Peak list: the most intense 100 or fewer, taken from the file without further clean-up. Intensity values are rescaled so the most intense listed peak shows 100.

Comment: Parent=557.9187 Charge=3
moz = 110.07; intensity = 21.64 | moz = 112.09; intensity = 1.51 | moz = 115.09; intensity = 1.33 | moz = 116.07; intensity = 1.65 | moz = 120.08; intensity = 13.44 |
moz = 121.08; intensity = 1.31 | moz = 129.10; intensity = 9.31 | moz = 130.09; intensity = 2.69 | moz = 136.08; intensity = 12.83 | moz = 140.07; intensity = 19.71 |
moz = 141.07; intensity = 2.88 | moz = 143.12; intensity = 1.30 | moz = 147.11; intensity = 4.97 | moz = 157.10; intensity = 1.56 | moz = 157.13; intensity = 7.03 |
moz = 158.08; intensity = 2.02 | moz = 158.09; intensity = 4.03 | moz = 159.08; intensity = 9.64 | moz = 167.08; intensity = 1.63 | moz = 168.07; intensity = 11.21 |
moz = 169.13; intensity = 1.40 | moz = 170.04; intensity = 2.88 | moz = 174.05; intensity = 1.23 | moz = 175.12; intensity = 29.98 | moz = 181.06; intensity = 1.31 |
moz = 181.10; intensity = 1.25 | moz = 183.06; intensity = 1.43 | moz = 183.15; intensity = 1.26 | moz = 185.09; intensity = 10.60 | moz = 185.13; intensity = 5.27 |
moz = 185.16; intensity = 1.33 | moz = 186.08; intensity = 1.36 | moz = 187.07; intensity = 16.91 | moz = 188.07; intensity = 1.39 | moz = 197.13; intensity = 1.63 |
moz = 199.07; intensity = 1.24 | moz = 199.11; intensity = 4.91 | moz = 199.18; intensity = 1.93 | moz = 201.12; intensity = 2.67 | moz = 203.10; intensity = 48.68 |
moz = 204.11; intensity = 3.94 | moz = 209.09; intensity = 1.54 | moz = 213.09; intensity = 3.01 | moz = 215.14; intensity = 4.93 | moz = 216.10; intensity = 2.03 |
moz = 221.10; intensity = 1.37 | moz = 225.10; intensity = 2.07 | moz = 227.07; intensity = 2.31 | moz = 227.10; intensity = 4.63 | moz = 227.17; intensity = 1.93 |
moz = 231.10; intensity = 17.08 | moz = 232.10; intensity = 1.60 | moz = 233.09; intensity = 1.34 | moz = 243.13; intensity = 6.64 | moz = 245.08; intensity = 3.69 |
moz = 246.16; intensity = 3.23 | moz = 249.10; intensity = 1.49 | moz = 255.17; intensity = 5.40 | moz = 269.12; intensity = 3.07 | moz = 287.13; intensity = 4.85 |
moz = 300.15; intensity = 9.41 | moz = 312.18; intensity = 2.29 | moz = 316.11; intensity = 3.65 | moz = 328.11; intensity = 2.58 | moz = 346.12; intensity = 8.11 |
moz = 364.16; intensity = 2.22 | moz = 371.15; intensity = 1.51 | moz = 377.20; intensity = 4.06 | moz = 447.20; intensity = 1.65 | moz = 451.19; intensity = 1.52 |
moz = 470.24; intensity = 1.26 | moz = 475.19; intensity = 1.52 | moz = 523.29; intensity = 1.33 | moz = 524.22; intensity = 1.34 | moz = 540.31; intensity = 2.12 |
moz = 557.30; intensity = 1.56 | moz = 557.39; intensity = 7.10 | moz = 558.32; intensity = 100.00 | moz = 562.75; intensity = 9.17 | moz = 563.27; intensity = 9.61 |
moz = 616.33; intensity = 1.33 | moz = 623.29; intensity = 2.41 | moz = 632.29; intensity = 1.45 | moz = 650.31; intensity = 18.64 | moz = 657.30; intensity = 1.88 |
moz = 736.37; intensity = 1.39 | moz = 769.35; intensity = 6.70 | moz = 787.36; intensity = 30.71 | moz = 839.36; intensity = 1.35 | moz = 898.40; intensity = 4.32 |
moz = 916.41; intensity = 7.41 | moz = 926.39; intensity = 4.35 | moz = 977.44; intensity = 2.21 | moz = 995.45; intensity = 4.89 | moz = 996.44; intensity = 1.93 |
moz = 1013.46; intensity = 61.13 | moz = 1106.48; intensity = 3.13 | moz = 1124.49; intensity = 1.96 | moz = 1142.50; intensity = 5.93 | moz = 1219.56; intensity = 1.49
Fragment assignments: 175.12 y1, 246.16 y2, 377.20 y3, 650.31 y5, 787.36 y6, 916.41 y7, 1013.46 y8, 1142.50 y9, 231.10 b2, 346.12 b3, 158.09 y1-NH3, 632.29 y5-H2O, 769.35 y6-H2O, 898.40 y7-H2O, 995.45 y8-H2O, 996.44 y8-NH3, 1124.49 y9-H2O, 562.75 y9-H2O++, 213.09 b2-H2O, 328.11 b3-H2O, 203.10 a2, 157.13 internal AL-CO, 159.08 internal DA-CO, 185.13 internal AL, 187.07 internal DA, 199.11 internal EP-CO, 209.09 internal EP-H2O, 215.14 internal LE-CO, 225.10 internal HS, 227.07 internal ED-H2O, 227.10 internal EP, 243.13 internal LE, 245.08 internal ED, 300.15 internal DAL, 316.11 internal EDA, 364.16 internal PEH, 451.19 internal PEHS, 110.07 Imm-H, 112.09 Imm-R-NH3, 188.07 internal DA iso1, 204.11 a2 iso1, 232.10 b2 iso1
Rank 1: TEDALEPEHSWMAR
Confidence: near certain
Precursor error: -1.0 ppm; Intensity explained: 57%; Backbone bonds with an ion: 10 of 13; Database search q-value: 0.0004; Stretches of unproven order: T1-E2, A4-L5, S10-W11

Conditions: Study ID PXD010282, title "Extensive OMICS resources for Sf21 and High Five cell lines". The study's record names Spodoptera frugiperda and Trichoplusia ni. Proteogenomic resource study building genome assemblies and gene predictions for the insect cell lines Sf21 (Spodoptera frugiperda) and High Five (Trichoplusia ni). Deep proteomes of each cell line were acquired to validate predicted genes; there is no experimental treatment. The sample: strain: Sf21; material: cells; extract: tryptic peptides, high pH reversed-phase prefractionated; method: MaxQuant Andromeda peak list, HCD FTMS. Proteins were subjected to digestion with trypsin. Fragment m/z values are singly charged equivalents where a charge could be assigned, and as recorded otherwise.